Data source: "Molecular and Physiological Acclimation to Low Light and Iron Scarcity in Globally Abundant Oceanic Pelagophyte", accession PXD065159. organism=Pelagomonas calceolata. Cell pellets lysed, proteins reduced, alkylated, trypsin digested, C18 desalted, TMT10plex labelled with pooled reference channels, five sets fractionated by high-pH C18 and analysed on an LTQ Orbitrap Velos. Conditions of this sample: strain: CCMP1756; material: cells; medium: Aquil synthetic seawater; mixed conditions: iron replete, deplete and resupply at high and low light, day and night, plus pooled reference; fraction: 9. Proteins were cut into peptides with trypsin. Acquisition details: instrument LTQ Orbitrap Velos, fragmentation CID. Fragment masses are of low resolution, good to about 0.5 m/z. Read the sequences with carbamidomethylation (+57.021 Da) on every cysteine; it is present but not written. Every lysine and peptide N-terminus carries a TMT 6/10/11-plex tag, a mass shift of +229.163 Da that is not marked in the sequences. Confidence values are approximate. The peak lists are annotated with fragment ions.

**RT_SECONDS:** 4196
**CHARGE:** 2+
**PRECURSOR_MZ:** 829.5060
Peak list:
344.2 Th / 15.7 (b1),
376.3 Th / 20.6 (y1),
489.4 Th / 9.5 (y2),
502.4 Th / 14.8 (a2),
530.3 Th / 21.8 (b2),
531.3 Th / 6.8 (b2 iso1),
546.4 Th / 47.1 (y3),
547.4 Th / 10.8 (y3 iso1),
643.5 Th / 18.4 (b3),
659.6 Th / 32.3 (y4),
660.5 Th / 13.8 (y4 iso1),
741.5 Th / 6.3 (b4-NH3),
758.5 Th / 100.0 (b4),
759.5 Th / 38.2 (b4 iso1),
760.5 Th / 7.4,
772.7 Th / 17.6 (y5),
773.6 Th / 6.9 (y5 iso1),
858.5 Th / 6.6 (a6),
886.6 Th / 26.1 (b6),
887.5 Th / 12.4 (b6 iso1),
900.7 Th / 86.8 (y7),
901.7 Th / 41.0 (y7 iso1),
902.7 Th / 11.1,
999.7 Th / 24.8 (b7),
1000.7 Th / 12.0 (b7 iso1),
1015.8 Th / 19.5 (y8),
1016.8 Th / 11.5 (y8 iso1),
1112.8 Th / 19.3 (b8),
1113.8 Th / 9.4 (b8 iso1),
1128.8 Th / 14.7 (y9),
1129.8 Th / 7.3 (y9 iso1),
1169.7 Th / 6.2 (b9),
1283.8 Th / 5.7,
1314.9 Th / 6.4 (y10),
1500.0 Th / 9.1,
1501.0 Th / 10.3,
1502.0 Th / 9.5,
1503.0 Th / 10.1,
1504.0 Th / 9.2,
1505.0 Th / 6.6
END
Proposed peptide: NWLDGAIIGLK
Confidence in the match: very high, 99%
Could also be: none in contention
Mods: only the fixed ones; Calculated mass: 1656.9969 Da; Mass error: +0.3 ppm; Cleavages seen: 9 of 10; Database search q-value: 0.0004; Measured neutral mass: 1656.997 Da; Stretches of unproven order: G5-A6